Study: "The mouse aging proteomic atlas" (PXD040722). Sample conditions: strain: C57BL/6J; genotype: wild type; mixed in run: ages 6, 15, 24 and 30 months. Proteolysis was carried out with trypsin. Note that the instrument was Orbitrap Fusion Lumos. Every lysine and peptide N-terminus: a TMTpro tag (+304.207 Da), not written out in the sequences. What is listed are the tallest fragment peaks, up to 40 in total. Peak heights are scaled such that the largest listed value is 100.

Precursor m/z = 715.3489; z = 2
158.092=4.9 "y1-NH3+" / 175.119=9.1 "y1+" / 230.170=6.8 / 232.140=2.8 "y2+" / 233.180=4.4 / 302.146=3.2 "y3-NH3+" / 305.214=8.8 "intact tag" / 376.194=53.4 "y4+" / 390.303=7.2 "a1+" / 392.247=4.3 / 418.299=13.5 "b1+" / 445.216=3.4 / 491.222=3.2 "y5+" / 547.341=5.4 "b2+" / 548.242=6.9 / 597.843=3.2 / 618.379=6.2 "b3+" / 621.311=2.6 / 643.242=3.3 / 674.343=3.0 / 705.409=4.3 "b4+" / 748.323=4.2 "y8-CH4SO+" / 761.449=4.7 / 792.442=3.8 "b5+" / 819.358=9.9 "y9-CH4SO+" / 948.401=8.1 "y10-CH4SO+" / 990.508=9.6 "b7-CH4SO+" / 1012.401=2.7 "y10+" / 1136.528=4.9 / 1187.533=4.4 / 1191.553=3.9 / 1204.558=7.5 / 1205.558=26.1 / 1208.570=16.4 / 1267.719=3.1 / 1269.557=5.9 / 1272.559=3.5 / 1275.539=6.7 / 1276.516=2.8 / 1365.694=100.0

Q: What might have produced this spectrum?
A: IEASSM[Oxidation]DGSGR [firm]

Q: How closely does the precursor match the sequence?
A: Calculated m/z: 715.3493; error: -0.5 ppm.

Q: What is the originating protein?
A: Low-density lipoprotein receptor-related protein 4 (Lrp4, Q8VI56), residues 579 to 589.